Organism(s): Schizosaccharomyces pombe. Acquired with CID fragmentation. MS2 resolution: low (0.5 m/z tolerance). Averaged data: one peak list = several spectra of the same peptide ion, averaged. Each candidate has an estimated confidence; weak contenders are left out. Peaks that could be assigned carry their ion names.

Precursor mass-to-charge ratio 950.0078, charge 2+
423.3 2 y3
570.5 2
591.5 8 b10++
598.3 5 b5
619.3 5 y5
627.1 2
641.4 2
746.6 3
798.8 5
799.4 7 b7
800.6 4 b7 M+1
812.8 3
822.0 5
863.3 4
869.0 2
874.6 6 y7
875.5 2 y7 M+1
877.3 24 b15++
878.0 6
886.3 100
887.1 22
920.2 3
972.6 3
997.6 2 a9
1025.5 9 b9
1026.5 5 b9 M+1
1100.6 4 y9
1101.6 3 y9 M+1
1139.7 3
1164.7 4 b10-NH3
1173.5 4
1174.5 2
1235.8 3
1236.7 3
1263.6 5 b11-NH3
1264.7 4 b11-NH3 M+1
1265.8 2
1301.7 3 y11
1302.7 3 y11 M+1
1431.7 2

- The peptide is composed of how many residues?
  16 residues in total.

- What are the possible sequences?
  ARLQESNPERVPVFEK
Confidence: firm

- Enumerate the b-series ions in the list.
  b5, b7, b9, b10 and b15.